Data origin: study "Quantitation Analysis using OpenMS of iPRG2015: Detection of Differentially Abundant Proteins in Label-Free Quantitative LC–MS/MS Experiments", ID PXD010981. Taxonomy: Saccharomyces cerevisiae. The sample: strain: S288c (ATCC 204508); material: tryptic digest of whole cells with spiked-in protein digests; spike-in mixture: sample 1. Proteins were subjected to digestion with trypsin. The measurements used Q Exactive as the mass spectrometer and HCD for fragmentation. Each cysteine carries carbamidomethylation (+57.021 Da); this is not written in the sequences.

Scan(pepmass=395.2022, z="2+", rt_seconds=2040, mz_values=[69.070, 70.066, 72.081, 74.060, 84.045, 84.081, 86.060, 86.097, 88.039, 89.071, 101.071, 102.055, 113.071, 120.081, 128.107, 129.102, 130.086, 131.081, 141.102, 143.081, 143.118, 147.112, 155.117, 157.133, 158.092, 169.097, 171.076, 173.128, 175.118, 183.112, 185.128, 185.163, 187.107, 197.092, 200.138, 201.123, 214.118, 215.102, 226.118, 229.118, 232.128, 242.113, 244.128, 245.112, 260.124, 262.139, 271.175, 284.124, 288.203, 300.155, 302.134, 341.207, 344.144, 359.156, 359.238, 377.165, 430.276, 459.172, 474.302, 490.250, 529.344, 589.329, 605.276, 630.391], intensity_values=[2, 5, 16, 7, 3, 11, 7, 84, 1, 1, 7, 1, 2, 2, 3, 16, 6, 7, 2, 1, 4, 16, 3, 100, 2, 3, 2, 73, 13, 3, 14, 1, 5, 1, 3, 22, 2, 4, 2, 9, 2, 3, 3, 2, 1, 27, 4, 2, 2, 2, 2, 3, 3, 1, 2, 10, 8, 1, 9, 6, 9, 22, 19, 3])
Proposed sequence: AIDLDDK (confidence 99%)
Chemical formula: C33H56N8O14 | Calculated monoisotopic mass: 788.3916 Da | Error: -2.2 ppm | From protein: Fimbrin (SAC6, P32599) | Stretches of unproven order: A1-I2
Ions assigned: immonium K-NH3 = 84.081 | immonium L/I = 86.097 | immonium D = 88.039 | y1-H2O+ = 129.102 | y1-NH3+ = 130.086 | y1+ = 147.112 | a2+ = 157.133 | b2+ = 185.128 | internal ID-CO = 201.123 | internal ID = 229.118 | y2-H2O+ = 244.128 | y2-NH3+ = 245.112 | y2+ = 262.139 | b3+ = 300.155 | internal DLD = 344.144 | y3-H2O+ = 359.156 | y3+ = 377.165 | internal DLDD = 459.172 | y4+ = 490.250 | y5+ = 605.276